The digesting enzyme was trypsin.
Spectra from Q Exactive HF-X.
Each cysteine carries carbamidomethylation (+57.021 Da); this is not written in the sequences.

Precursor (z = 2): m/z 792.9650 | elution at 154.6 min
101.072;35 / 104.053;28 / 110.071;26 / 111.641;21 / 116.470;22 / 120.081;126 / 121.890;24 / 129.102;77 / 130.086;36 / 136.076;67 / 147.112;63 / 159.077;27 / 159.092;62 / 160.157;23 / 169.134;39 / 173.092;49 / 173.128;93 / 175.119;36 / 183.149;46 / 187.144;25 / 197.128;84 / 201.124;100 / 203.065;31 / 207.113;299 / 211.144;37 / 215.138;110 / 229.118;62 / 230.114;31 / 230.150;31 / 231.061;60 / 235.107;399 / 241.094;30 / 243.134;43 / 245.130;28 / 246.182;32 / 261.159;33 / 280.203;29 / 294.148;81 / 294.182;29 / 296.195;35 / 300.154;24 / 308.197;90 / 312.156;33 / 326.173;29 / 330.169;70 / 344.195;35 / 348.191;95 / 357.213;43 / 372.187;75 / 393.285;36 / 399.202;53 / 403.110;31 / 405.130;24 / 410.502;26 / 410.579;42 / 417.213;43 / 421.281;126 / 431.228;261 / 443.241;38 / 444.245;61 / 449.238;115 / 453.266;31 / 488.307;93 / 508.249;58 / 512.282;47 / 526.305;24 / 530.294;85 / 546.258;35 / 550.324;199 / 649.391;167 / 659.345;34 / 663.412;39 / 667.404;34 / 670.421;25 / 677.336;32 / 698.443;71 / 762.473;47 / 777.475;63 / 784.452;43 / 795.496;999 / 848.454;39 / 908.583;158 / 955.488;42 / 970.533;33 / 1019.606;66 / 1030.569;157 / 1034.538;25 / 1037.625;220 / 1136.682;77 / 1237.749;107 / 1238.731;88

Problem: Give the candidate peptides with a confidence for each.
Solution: SFITVELPPIIEVK [very strong, 99%]

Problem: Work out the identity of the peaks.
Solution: 120.081 = immonium F; 129.102 = y1-H2O; 130.086 = y1-NH3; 147.112 = y1; 173.128 = int. TV-CO; 183.149 = int. LP-CO; 187.144 = int. IT-CO; 197.128 = int. IT-H2O; 201.124 = int. TV; 207.113 = a2; 211.144 = int. LP; 215.138 = int. IT; 229.118 = int. VE; 235.107 = b2; 243.134 = int. EL; 246.182 = y2; 261.159 = int. FI; 308.197 = int. LPP; 348.191 = b3; 357.213 = y3-H2O; 421.281 = int. LPPI; 431.228 = b4-H2O; 449.238 = b4; 488.307 = y4; 530.294 = b5-H2O; 550.324 = int. PPIIE; 649.391 = int. PPIIEV; 659.345 = b6-H2O; 667.404 = y12-NH3^2; 698.443 = y6; 784.452 = precursor-NH3^2; 795.496 = y7; 908.583 = y8; 1019.606 = y9-H2O; 1037.625 = y9; 1136.682 = y10; 1237.749 = y11